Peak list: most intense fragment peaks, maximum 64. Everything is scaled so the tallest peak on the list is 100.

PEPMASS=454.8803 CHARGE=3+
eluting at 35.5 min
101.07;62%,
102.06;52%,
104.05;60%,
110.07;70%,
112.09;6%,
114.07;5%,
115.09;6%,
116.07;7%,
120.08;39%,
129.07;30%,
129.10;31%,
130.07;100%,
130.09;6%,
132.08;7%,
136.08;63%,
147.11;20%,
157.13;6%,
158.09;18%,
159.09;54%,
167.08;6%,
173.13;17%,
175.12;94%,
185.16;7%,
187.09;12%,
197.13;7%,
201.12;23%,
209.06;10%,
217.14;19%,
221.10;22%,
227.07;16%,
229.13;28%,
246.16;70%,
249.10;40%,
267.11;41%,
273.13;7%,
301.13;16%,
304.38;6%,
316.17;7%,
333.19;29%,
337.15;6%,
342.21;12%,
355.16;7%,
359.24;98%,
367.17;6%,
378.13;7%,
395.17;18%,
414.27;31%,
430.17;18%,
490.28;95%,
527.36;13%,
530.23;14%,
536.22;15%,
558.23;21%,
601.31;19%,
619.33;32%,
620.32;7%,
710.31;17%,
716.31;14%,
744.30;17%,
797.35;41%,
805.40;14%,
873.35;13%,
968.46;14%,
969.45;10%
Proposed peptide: GAEHYWEMLAR
Reliability: 0.99
Modifications: none
Formula: C61H87N17O17S
Theoretical neutral mass: 1361.6187 Da
Matched intensity: 66%
Backbone bonds with an ion: 8 of 10
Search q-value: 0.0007
Stretches of unproven order: G1-A2, E3-H4
Peak labels:
101.07  a2
102.06  imm(E)
104.05  imm(M)
110.07  imm(H)
112.09  imm(R-NH3)
129.07  b2
136.08  imm(Y)
158.09  y1-NH3
159.09  imm(W)
175.12  y1
229.13  y2-NH3
246.16  y2
249.10  internal-EH-H2O
267.11  internal-EH
273.13  internal-HY-CO
301.13  internal-HY
316.17  internal-MLA
342.21  y3-NH3
359.24  y3
367.17  a4
395.17  b4
430.17  internal-EHY
490.28  y4
530.23  a5
558.23  b5
601.31  y5-H2O
619.33  y5
744.30  b6
805.40  y6
873.35  b7
968.46  y7

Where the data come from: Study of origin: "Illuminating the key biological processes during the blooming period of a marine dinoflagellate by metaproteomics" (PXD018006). The analysed material came from Prorocentrum donghaiense. Sample details: material: cells (field phytoplankton); setting: coastal sea, dinoflagellate bloom area; extract: tryptic peptides, high-pH reversed-phase fraction. For digestion, trypsin was used. How were the spectra acquired? On Q Exactive HF, using HCD.